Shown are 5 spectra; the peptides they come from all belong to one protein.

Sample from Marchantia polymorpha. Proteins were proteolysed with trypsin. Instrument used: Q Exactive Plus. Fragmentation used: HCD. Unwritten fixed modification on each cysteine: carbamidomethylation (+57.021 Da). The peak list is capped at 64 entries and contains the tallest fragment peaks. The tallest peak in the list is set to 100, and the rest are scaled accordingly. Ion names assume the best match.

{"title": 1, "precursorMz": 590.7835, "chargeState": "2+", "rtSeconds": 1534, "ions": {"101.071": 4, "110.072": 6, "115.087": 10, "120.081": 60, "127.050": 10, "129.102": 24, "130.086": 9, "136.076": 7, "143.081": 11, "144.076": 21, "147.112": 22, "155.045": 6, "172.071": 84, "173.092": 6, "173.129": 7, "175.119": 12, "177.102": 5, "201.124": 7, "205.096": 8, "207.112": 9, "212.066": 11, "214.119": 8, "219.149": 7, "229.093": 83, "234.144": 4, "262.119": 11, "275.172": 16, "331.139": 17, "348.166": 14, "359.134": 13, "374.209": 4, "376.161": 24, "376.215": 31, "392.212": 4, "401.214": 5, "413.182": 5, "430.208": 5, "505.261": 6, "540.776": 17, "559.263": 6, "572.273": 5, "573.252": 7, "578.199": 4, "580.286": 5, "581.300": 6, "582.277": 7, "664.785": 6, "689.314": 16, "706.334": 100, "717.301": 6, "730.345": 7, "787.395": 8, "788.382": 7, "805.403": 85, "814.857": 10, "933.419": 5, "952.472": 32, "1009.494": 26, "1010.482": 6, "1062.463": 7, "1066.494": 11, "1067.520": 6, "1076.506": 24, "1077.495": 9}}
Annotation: 120.081 F immonium, 129.102 y1-H2O, 130.086 y1-NH3, 144.076 a2, 147.112 y1, 155.045 b2-NH3, 172.071 b2, 177.102 internal GF-CO, 201.124 y2-NH3, 205.096 internal GF, 212.066 b3-NH3, 229.093 b3, 262.119 internal GGF, 275.172 y3, 348.166 a4, 359.134 b4-NH3, 376.161 b4, 376.215 y4, 505.261 y5, 689.314 y7-NH3, 706.334 y7, 787.395 y8-H2O, 788.382 y8-NH3, 805.403 y8, 952.472 y9, 1009.494 y10
Plausible peptides: {"NGGFVNSETGAK": "very strong, 99%"}
Likely co-fragmented peptide: AAAASAHEEGDDTEQLR, charge 3, m/z 590.93; its peaks: 143.081 b2, 175.119 y1, 214.119 b3, 580.286 b7, 933.419 y8, 1062.463 y9

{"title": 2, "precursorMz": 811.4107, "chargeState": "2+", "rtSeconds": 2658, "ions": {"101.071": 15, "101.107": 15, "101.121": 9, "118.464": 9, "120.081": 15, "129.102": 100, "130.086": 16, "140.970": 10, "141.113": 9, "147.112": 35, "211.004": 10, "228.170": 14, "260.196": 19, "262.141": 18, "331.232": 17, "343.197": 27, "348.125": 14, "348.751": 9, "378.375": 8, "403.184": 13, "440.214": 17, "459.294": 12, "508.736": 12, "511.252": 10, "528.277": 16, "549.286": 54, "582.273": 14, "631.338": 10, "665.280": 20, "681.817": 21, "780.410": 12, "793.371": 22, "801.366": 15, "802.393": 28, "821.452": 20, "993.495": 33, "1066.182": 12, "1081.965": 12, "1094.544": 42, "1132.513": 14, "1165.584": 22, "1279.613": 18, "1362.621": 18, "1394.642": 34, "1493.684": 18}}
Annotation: 101.071 Q immonium, 101.107 a1, 120.081 F immonium, 129.102 y1-H2O, 130.086 y1-NH3, 147.112 y1, 228.170 b2, 260.196 y2, 331.232 y3, 343.197 b3, 440.214 b4-NH3, 459.294 y4, 508.736 b10^2, 511.252 b5-NH3, 528.277 b5, 582.273 b11^2, 681.817 b13^2, 801.366 b8, 802.393 precursor-H2O^2, 821.452 y7, 993.495 y9, 1094.544 y10, 1165.584 y11, 1279.613 y12, 1362.621 b13, 1394.642 y13
Plausible peptides: {"KVDNATGDTNFQALK": "very strong, 99%"}

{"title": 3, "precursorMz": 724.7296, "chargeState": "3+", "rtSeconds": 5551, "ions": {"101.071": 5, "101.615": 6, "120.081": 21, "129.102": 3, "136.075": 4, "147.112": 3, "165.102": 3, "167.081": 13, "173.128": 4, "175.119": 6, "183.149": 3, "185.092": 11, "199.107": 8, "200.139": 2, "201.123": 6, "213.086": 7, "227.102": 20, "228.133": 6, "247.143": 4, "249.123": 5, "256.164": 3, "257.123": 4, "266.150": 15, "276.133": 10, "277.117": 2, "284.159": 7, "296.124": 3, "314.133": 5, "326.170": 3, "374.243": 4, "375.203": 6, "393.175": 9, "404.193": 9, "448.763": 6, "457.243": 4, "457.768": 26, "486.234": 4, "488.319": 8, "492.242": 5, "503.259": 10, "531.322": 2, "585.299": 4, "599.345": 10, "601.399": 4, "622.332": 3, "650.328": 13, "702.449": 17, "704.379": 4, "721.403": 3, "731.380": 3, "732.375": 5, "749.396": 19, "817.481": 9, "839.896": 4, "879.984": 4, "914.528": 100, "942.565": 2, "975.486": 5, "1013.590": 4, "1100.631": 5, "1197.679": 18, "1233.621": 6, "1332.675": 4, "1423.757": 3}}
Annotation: 101.071 Q immonium, 120.081 F immonium, 167.081 internal PS-H2O, 173.128 internal IS-CO, 175.119 y1, 185.092 internal PS, 199.107 internal PE-CO, 200.139 internal QV-CO, 201.123 internal IS, 213.086 internal PD, 227.102 internal PE, 228.133 internal QV, 247.143 internal VF, 257.123 internal QQ, 266.150 internal PSV-H2O, 276.133 b2, 284.159 internal PSV, 296.124 internal EPS-H2O, 314.133 internal EPS, 326.170 internal VPE, 375.203 internal QVF, 404.193 b3, 448.763 y8-H2O^2, 457.768 y8^2, 486.234 b4-NH3, 488.319 y4, 503.259 b4, 599.345 y11^2, 601.399 y5, 622.332 a5, 650.328 b5, 702.449 y6, 721.403 a6, 731.380 b6-H2O, 732.375 b6-NH3, 749.396 b6, 817.481 y7, 914.528 y8, 975.486 b8, 1013.590 y9, 1100.631 y10, 1197.679 y11
Plausible peptides: {"FQQVFVPEPSVPDTISILR": "very strong, 99%"}

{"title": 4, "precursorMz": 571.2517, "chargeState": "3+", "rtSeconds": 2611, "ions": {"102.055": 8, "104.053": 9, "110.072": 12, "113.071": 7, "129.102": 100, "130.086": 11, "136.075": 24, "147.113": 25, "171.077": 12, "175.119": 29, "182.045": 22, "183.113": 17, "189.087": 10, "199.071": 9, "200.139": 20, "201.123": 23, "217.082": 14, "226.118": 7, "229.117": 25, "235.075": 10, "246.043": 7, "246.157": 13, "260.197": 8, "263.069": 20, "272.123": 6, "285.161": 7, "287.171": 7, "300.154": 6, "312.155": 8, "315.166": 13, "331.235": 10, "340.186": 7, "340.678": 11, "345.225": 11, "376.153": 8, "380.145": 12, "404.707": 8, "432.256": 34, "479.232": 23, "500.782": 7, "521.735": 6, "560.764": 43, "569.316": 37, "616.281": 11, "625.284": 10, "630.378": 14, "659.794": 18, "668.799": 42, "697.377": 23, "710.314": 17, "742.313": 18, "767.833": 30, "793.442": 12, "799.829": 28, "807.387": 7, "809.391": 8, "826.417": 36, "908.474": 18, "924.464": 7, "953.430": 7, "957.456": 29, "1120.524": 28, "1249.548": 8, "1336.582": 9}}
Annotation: 102.055 E immonium, 104.053 M immonium, 110.072 H immonium, 136.075 Y immonium, 175.119 y1, 189.087 internal SE-CO, 199.071 internal SE-H2O, 201.123 a2, 217.082 internal SE, 229.117 b2, 235.075 internal M[+15.9949]S, 246.157 y2, 263.069 internal DM[+15.9949], 285.161 y5^2, 312.155 b3-CH4SO, 340.186 y6-H2O^2, 340.678 y6-NH3^2, 345.225 y3, 376.153 b3, 380.145 internal SEY, 404.707 y7-H2O^2, 432.256 y4, 479.232 y8^2, 560.764 y9^2, 569.316 y5, 616.281 y10-H2O^2, 625.284 y10^2, 659.794 y11-H2O^2, 668.799 y11^2, 697.377 y6, 710.314 y12-CH4SO^2, 742.313 y12^2, 767.833 y13-CH4SO^2, 799.829 y13^2, 809.391 y7-NH3, 826.417 y7, 957.456 y8, 1120.524 y9, 1249.548 y10, 1336.582 y11
Plausible peptides: {"IDM[+15.9949]SEYMEQHSVAR": "very strong, 99%"}

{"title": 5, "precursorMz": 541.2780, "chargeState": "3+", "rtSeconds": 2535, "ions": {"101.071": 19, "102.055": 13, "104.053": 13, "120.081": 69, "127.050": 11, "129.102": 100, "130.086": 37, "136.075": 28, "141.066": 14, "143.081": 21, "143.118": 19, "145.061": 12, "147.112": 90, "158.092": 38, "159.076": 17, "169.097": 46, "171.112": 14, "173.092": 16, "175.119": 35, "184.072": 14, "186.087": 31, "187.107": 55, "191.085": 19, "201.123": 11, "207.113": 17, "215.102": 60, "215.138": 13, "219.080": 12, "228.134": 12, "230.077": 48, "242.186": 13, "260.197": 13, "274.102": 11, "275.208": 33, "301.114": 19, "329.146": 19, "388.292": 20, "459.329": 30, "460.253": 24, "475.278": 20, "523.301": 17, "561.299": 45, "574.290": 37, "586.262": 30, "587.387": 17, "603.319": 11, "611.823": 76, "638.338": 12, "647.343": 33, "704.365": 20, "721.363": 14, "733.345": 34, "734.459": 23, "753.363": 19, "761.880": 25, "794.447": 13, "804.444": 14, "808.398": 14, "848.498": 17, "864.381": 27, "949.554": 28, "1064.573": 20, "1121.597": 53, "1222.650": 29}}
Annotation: 101.071 Q immonium, 120.081 F immonium, 129.102 y1-H2O, 130.086 y1-NH3, 141.066 internal TG-H2O, 147.112 y1, 158.092 internal NA-CO, 159.076 internal TG, 173.092 internal AT, 186.087 internal NA, 187.107 a2, 215.102 b2, 230.077 internal DN, 242.186 internal LK, 274.102 internal TGD, 275.208 y2, 301.114 internal DNA, 329.146 b3, 388.292 y3, 459.329 y4, 460.253 internal FQAL, 475.278 y8^2, 561.299 y10^2, 587.387 y5, 603.319 y11-NH3^2, 611.823 y11^2, 638.338 y12-H2O^2, 647.343 y12^2, 704.365 y13^2, 734.459 y6, 753.363 y14-NH3^2, 761.880 y14^2, 848.498 y7, 949.554 y8, 1064.573 y9, 1121.597 y10, 1222.650 y11
Plausible peptides: {"VDNATGDTNFQALKK": "very strong, 99%"}

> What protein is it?
Clp R domain-containing protein (AXG93_4368s1120, A0A176VZ33).

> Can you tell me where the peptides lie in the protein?
KVDNATGDTNFQALK (151-165), VDNATGDTNFQALKK (152-166), FQQVFVPEPSVPDTISILR (334-352), IDMSEYMEQHSVAR (632-645), NGGFVNSETGAK (863-874).

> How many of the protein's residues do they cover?
That is 61 of 913 residues, so 7%.